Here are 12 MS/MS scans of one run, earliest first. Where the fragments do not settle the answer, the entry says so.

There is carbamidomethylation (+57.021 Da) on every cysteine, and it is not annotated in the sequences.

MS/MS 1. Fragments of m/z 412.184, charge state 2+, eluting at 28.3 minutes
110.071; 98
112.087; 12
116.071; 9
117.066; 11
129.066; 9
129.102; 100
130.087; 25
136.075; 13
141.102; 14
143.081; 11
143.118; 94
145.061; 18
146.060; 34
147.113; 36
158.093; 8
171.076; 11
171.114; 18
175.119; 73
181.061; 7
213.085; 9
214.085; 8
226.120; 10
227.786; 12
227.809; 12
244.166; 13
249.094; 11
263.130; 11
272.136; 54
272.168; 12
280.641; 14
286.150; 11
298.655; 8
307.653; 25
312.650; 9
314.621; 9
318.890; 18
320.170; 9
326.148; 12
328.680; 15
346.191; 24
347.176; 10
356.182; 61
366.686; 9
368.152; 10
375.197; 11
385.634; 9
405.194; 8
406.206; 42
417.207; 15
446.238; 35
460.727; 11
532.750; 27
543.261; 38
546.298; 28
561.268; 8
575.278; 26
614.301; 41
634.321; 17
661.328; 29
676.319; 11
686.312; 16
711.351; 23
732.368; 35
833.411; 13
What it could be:
* M[+15.9949]TEAAER (prob. 0.90)
Modifications: oxidation on M1; Elemental formula: C31H54N10O14S; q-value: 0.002; Order not shown by the fragments: A5-E6
Assigned peaks:
ion	m/z
y1	175.119
y3	375.197
y4	446.238
y5	575.278
y6	676.319
b2	249.094
y1-NH3	158.093
y2-H2O	286.150
Imm-R-NH3	112.087

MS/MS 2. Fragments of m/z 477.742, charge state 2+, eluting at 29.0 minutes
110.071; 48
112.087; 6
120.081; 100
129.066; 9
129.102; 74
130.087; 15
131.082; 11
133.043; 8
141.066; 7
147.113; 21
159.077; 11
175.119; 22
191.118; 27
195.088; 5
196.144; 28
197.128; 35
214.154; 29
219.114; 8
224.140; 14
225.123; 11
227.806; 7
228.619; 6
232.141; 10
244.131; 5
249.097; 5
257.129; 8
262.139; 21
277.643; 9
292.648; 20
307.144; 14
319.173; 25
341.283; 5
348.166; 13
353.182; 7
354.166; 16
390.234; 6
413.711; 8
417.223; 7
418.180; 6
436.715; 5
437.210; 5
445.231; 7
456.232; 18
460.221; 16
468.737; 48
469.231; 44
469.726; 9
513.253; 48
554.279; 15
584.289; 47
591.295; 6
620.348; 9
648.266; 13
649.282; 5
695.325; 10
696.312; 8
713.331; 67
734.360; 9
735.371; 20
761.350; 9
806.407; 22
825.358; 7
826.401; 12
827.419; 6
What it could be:
* QLEAGHSGR (prob. 0.99)
Modifications: none; Elemental formula: C38H63N15O14; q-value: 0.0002; Protein match: Dual serine/threonine and tyrosine protein kinase (Dstyk, Q6XUX1); Order not shown by the fragments: none
Assigned peaks:
ion	m/z
y1	175.119
y2	232.141
y3	319.173
y4	456.232
y4^2	228.619
y5	513.253
y5^2	257.129
y6	584.289
y6^2	292.648
y7	713.331
y8^2	413.711
y7-H2O	695.325
y7-NH3	696.312
y7-H2O^2	348.166
b2-H2O	224.140
b2-NH3	225.123
b3-H2O	353.182
b3-NH3	354.166
a2	214.154
precursor-H2O^2	468.737
precursor-NH3^2	469.231
internal AG	129.066
internal GH	195.088
Imm-H	110.071
Imm-R-NH3	112.087

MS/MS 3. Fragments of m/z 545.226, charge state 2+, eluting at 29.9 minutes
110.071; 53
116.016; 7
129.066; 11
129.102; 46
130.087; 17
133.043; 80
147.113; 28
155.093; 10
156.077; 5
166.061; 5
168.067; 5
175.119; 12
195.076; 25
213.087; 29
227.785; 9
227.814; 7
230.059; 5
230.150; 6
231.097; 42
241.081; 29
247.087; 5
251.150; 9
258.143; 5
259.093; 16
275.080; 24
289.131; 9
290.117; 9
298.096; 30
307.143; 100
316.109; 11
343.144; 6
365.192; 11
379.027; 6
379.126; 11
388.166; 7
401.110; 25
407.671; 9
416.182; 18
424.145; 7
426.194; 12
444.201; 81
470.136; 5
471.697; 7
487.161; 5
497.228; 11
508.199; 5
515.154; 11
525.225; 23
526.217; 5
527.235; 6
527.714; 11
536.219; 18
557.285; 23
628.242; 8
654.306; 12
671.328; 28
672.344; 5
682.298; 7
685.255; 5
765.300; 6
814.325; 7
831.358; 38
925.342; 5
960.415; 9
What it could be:
* EECNIHCK (prob. 0.99)
Modifications: only the fixed ones; Elemental formula: C42H68N14O16S2; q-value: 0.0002; Protein match: Activity-dependent neuroprotector homeobox protein (Adnp, Q9Z103); Order not shown by the fragments: none
Assigned peaks:
ion	m/z
y1	147.113
y2	307.143
y3	444.201
y4	557.285
y5	671.328
y6	831.358
y6^2	416.182
b2	259.093
y1-H2O	129.102
y1-NH3	130.087
y2-H2O	289.131
y2-NH3	290.117
y3-H2O	426.194
y5-NH3	654.306
y6-NH3	814.325
y6-NH3^2	407.671
y7-H2O^2	471.697
b2-H2O	241.081
b3-H2O	401.110
b4-H2O	515.154
b5-H2O	628.242
b6-H2O	765.300
a2	231.097
precursor-H2O^2	536.219
internal CN-CO	247.087
internal IH	251.150
internal CN	275.080
internal HC	298.096
internal NIH	365.192
internal CNI	388.166
internal CNIH	525.225
Imm-H	110.071
Imm-C(cam)	133.043

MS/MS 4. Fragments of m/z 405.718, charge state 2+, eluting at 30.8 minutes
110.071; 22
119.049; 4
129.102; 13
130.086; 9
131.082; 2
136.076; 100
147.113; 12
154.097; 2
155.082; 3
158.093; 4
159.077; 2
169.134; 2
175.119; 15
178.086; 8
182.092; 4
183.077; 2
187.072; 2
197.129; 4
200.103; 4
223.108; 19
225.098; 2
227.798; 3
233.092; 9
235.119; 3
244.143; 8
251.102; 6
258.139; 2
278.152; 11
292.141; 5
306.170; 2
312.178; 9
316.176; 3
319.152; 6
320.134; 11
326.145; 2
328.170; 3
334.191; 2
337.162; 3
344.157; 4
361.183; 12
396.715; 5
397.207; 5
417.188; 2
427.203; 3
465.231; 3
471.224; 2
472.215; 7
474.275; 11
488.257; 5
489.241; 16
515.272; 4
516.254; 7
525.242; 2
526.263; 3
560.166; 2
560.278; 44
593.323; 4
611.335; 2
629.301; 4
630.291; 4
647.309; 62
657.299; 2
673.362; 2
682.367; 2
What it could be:
* QAHPVMK (prob. 0.99)
Modifications: none; Elemental formula: C35H59N11O9S; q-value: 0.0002; Protein match: RRP12-like protein (Rrp12, Q6P5B0); Order not shown by the fragments: P4-V5
Assigned peaks:
ion	m/z
y1	147.113
y2	278.152
y4	474.275
y5	611.335
y5^2	306.170
y6	682.367
b2	200.103
b3	337.162
y1-H2O	129.102
y1-NH3	130.086
b2-H2O	182.092
b2-NH3	183.077
b3-H2O	319.152
b3-NH3	320.134
b4-NH3	417.188
b5-H2O	515.272
b5-NH3	516.254
b5-H2O^2	258.139
precursor-H2O^2	396.715
precursor-NH3^2	397.207
internal PVM	328.170
Imm-H	110.071
Likely co-fragmented peptide: YSAQGER (2+, m/z 405.69): y1 175.119, b2 251.102, y3 361.183, y4 489.241, y5 560.278, y6 647.309

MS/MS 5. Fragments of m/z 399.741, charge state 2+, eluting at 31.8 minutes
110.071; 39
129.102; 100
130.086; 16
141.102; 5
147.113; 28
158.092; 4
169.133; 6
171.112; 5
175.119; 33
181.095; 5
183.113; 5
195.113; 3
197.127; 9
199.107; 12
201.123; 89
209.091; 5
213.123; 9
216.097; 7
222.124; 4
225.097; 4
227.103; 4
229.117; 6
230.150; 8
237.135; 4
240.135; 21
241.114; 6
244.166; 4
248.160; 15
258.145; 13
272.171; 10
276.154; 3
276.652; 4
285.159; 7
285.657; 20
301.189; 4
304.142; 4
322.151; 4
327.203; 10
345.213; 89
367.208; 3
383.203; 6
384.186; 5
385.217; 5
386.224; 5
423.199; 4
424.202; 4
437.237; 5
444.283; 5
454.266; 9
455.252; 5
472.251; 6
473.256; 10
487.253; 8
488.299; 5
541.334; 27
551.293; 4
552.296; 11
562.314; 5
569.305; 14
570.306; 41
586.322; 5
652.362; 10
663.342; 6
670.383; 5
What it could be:
* KEPVPTK (prob. 0.99)
Modifications: none; Elemental formula: C36H63N9O11; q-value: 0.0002; Protein match: Bromodomain-containing protein 4 (Brd4, Q9ESU6); Order not shown by the fragments: none
Assigned peaks:
ion	m/z
y1	147.113
y2	248.160
y3	345.213
y4	444.283
y5	541.334
y6	670.383
b2	258.145
b4	454.266
b6	652.362
y1-H2O	129.102
y1-NH3	130.086
b2-H2O	240.135
b4-NH3	437.237
a2	230.150
a3	327.203

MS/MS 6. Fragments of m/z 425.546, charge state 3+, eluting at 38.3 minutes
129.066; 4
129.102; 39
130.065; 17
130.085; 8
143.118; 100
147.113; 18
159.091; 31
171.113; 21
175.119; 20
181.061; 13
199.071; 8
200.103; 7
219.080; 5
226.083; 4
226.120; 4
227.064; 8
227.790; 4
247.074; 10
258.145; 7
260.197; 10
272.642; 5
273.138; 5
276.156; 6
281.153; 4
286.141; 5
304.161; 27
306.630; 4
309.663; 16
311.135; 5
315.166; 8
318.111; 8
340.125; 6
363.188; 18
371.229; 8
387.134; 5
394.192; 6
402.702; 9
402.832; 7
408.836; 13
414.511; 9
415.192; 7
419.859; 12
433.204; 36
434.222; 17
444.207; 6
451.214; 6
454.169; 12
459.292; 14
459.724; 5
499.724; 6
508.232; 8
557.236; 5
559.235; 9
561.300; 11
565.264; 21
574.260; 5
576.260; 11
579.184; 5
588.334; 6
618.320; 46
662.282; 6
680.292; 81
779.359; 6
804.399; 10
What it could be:
* KDAEDQEAQLK (prob. 0.90)
Modifications: none; Elemental formula: C52H87N15O22; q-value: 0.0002; Protein match: Nuclear migration protein nudC (Nudc, O35685); Order not shown by the fragments: K1-A3, A8-Q9
Assigned peaks:
ion	m/z
y1	147.113
y2	260.197
y4	459.292
y5	588.334
b3	315.166
b4	444.207
b5	559.235
y1-H2O	129.102
y1-NH3	130.085
y3-NH3	371.229
b2-H2O	226.120
Likely co-fragmented peptide: QDNNWGKEER (3+, m/z 425.86): y1 175.119, y2 304.161, y3 433.204, y4 561.300, y5 618.320, y6 804.399

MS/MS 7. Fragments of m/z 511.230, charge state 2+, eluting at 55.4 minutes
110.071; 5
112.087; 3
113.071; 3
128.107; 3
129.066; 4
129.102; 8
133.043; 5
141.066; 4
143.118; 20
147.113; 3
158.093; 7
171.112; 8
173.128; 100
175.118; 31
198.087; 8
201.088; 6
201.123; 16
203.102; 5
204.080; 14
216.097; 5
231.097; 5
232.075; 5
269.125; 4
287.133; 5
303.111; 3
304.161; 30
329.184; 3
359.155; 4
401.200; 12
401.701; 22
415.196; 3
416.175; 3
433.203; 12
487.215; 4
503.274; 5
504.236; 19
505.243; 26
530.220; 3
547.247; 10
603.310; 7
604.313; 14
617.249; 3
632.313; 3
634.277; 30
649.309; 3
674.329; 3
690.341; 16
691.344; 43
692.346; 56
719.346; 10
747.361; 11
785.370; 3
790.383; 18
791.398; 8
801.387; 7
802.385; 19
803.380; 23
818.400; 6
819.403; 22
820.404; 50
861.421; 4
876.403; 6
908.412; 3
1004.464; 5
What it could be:
* CAASEAWAR (prob. 0.90)
Modifications: only the fixed ones; Elemental formula: C42H64N14O14S; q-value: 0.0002; Protein match: HEAT repeat-containing protein 5A (Heatr5a, Q5PRF0); Order not shown by the fragments: A6-A8
Assigned peaks:
ion	m/z
y1	175.118
y4	503.274
y5	632.313
y6	719.346
y7	790.383
y8	861.421
b2	232.075
b3	303.111
y1-NH3	158.093
a1	133.043
a2	204.080
Imm-R-NH3	112.087
Likely co-fragmented peptide: AVTEQGAELSNEER (3+, m/z 511.58): b2 171.112, y2 304.161, b4 401.200, y3 433.203, y4 547.247, y5 634.277, y6 747.361, y7 876.403, y9 1004.464

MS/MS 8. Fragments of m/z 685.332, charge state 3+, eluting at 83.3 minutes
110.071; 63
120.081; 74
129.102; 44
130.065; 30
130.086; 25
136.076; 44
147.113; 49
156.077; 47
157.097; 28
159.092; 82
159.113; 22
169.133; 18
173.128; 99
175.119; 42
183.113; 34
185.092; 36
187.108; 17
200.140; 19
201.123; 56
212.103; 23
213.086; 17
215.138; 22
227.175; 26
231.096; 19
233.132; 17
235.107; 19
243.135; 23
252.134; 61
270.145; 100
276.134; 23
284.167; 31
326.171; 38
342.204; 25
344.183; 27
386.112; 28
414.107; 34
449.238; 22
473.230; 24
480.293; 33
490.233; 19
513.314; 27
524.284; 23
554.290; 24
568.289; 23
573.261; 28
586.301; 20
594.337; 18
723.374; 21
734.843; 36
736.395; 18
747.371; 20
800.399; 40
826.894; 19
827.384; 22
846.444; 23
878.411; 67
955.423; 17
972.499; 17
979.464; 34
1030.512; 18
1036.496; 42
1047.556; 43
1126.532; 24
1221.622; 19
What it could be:
* WSESITESSPNLENPVHK (prob. 0.90)
Modifications: none; Elemental formula: C89H136N24O32; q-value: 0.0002; Protein match: Versican core protein (Vcan, Q62059); Order not shown by the fragments: W1-E7, P10-L12, P15-H17
Assigned peaks:
ion	m/z
y1	147.113
y4	480.293
y5	594.337
y6	723.374
y9	1047.556
y9^2	524.284
y11	1221.622
y1-H2O	129.102
y1-NH3	130.086
internal ITE-H2O	326.171
internal ITE	344.183
Imm-H	110.071
Imm-W	159.092

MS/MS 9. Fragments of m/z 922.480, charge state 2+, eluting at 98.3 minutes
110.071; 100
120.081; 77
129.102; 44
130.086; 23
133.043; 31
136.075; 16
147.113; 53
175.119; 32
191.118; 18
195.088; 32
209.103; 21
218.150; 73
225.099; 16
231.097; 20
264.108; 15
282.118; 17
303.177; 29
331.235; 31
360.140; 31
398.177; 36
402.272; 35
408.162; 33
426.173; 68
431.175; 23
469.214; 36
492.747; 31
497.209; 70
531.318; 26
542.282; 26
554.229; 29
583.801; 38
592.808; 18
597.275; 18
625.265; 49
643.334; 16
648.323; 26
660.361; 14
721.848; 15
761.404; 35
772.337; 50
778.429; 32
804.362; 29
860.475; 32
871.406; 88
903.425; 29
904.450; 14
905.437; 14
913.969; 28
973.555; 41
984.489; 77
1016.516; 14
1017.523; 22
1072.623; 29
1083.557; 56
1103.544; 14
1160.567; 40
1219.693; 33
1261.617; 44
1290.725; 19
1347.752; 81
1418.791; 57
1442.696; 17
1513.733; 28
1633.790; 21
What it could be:
* NSSHAGAFVIVTEEAIAK (prob. 0.99)
Modifications: none; Elemental formula: C81H130N22O27; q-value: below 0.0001; Protein match: Alanine--tRNA ligase, cytoplasmic (Aars1, Q8BGQ7); Order not shown by the fragments: N1-S3
Assigned peaks:
ion	m/z
y1	147.113
y2	218.150
y3	331.235
y4	402.272
y5	531.318
y6	660.361
y7	761.404
y8	860.475
y9	973.555
y10	1072.623
y11	1219.693
y12	1290.725
y13	1347.752
y14	1418.791
y15^2	778.429
b4	426.173
b5	497.209
b6	554.229
b7	625.265
b8	772.337
b9	871.406
b10	984.489
b10^2	492.747
b11	1083.557
b11^2	542.282
b12^2	592.808
b14	1442.696
b14^2	721.848
b15	1513.733
y1-H2O	129.102
y1-NH3	130.086
y6-NH3	643.334
b4-H2O	408.162
b12-H2O^2	583.801
b13-H2O^2	648.323
a4	398.177
a5	469.214
a7	597.275
precursor-NH3^2	913.969
internal HA	209.103
internal SH	225.099
internal TE	231.097
internal TEE	360.140
internal TEEA	431.175
Imm-H	110.071
Imm-F	120.081

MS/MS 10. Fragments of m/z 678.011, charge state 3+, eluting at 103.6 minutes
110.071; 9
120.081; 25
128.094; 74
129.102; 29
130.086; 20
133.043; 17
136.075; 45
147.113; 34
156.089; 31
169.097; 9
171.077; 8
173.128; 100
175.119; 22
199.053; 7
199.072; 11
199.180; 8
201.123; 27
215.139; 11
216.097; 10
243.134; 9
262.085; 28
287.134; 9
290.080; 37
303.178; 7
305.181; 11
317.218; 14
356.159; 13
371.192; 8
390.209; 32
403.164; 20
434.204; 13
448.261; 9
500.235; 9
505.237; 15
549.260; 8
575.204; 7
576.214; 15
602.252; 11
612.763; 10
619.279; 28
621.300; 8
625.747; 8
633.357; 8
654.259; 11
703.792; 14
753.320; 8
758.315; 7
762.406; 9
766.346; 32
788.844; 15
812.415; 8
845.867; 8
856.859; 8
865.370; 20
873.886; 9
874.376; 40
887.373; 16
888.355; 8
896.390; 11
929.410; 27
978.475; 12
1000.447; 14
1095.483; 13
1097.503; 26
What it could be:
* LEQEIQALESEESQISAK (prob. 0.90)
Modifications: none; Elemental formula: C85H142N22O35; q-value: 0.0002; Protein match: PALM2-AKAP2 fusion protein (Pakap, O54931); Order not shown by the fragments: L1-E2, I5-A7, L8-E9, S10-E11, S13-I15, S16-A17
Assigned peaks:
ion	m/z
y1	147.113
y3	305.181
y6	633.357
y7	762.406
y9	978.475
b2	243.134
b3	371.192
b4	500.235
b7	812.415
y1-H2O	129.102
y1-NH3	130.086
y2-NH3	201.123
a2	215.139

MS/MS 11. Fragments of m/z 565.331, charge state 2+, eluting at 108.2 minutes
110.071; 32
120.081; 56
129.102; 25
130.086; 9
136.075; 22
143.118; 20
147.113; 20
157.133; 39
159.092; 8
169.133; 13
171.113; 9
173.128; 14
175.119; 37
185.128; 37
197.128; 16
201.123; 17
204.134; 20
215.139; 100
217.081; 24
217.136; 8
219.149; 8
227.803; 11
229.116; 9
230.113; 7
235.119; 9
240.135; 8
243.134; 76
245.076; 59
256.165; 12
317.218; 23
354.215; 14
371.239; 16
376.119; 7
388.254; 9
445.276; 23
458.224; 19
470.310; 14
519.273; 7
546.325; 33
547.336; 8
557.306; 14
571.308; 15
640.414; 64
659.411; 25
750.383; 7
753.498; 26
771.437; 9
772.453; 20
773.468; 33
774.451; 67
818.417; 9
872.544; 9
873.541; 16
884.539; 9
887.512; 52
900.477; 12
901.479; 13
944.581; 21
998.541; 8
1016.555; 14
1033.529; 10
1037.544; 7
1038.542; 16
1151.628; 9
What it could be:
* LEIDLTGALGK (prob. 0.90)
Modifications: none; Elemental formula: C50H88N12O17; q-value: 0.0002; Protein match: Tetratricopeptide repeat protein 27 (Ttc27, Q8CD92); Order not shown by the fragments: I3-D4
Assigned peaks:
ion	m/z
y1	147.113
y2	204.134
y3	317.218
y4	388.254
y5	445.276
y6	546.325
y7	659.411
y9	887.512
y10	1016.555
b2	243.134
y1-H2O	129.102
y1-NH3	130.086
y10-H2O	998.541
a2	215.139
internal TGA	230.113

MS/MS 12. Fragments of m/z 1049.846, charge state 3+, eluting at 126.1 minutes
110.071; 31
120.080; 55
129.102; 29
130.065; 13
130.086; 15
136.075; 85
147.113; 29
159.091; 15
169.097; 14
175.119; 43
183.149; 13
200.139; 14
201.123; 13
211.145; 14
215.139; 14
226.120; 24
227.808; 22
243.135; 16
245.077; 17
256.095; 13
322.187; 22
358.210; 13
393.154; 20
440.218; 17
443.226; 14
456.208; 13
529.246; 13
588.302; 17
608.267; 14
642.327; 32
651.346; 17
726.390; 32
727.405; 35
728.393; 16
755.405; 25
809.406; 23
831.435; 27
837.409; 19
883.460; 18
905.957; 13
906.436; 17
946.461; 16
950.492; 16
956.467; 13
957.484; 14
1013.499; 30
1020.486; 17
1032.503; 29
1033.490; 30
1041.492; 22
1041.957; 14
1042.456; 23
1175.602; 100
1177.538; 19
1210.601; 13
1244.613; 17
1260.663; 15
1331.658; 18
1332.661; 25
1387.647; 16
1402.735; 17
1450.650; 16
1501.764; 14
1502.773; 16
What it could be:
* EGSLSPASVSSDTLSDLGISGLQDGLAFHMR (prob. 0.60)
Assigned peaks:
ion	m/z
y1	175.119
y3	443.226
y7	831.435
y8	946.461
y11	1244.613
y14	1501.764
b14	1331.658
y9-NH3^2	529.246
b3-H2O	256.095
b5-H2O	456.208
Imm-H	110.071
Imm-F	120.080
b14 isotope	1332.661
y14 isotope	1502.773

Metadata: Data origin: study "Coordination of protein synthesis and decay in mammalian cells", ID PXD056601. Organism: Mus musculus. The protein sample was treated with trypsin for digestion. Acquisition: HCD on Orbitrap Exploris 480.